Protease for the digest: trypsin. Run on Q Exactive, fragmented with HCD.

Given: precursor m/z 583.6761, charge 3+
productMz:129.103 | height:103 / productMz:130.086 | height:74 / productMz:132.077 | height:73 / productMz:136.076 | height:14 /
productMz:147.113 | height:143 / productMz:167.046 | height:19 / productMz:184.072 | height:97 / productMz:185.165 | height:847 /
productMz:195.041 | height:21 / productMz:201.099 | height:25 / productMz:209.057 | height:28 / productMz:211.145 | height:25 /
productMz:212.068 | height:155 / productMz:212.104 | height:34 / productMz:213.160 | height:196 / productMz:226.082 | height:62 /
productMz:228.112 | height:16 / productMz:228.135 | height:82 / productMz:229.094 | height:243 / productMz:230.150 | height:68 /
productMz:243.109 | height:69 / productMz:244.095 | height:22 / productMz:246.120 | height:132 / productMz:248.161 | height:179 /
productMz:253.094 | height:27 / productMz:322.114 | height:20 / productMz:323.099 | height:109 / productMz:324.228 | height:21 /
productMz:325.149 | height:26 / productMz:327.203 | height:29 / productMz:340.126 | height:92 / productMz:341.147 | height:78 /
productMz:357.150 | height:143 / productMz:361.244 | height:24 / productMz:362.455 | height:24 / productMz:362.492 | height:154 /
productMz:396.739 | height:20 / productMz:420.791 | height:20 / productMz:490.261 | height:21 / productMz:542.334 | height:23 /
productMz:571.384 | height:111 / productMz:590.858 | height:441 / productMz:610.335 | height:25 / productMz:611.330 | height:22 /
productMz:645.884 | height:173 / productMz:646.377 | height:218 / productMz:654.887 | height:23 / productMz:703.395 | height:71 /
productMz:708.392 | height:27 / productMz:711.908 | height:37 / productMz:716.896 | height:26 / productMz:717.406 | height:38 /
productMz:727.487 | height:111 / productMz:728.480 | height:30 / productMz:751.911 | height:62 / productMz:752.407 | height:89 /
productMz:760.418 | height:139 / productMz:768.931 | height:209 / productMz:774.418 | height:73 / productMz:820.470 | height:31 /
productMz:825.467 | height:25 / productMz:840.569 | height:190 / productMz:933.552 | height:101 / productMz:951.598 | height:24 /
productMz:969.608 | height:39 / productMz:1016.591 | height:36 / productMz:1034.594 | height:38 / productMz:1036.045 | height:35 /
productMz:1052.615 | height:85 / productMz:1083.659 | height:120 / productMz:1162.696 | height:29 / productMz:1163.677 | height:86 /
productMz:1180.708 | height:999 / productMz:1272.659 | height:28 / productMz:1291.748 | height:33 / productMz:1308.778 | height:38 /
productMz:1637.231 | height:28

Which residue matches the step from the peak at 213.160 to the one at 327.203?
The step is 114.043; asparagine (N) has residue mass 114.043 and matches it.

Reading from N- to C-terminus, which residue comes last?
Residue: lysine (K).

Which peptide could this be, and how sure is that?
VINNQPNEIRPLLTK (prob. 99%)

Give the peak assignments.
147.113 y1, 248.161 y2, 361.244 y3, 571.384 y5, 727.487 y6, 840.569 y7, 420.791 y7^2+, 969.608 y8, 1083.659 y9, 542.334 y9^2+, 1180.708 y10, 590.858 y10^2+, 1308.778 y11, 654.887 y11^2+, 711.908 y12^2+, 768.931 y13^2+, 825.467 y14^2+, 213.160 b2, 327.203 b3, 129.103 y1-18, 130.086 y1-17, 230.150 y2-18, 951.598 y8-18, 1162.696 y10-18, 1163.677 y10-17, 1291.748 y11-17, 645.884 y11-18^2+, 646.377 y11-17^2+, 703.395 y12-17^2+, 760.418 y13-17^2+, 185.165 a2, 201.099 internal NN-28, 211.145 internal PL, 212.104 internal PN, 226.082 internal NE-18, 228.135 internal IN, 229.094 internal NN, 243.109 internal NQ, 244.095 internal NE, 324.228 internal PLL, 341.147 internal PNE, 357.150 internal NNQ, 610.335 internal PNEIR

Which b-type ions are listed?
b2 and b3.

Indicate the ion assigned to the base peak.
m/z 1180.708 is identified as y10, representing the last 10 residues (PNEIRPLLTK), charge 1+.

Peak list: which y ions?
y1, y2, y3, y5, y6, y7, y8, y9, y10, y11, y12, y13 and y14.